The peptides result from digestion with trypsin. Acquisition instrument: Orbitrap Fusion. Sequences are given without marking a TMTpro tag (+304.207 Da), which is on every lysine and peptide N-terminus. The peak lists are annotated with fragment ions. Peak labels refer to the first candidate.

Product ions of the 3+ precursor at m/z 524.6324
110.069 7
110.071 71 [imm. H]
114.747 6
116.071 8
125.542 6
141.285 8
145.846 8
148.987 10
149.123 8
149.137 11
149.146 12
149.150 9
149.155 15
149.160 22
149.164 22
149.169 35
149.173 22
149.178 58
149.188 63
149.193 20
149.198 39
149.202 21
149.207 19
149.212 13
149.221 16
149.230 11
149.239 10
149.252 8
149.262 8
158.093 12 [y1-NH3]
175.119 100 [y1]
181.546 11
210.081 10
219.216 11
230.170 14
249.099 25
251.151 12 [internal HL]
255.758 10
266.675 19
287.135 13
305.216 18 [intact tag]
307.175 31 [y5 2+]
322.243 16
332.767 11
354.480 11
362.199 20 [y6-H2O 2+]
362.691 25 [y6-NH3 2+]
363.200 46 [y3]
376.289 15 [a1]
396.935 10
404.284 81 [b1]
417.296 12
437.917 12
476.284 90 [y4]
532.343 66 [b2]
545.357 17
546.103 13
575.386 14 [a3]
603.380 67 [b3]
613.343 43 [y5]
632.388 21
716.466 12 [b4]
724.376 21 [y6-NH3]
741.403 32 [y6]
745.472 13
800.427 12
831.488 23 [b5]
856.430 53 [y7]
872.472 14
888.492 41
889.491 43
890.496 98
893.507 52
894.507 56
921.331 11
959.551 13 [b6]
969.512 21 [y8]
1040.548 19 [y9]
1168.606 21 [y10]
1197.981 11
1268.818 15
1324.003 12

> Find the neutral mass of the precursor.
From (m/z − 1.00728) × 3 we get 1570.875 Da.

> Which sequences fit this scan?
VQALDQHLSTR (99%)

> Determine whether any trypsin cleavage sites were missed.
Zero missed sites.

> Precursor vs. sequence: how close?
Calculation gives m/z 524.6323, hence an error of +0.1 ppm.

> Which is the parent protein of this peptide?
Cysteine--tRNA ligase, cytoplasmic (Cars1, Q9ER72), residues 25 to 35.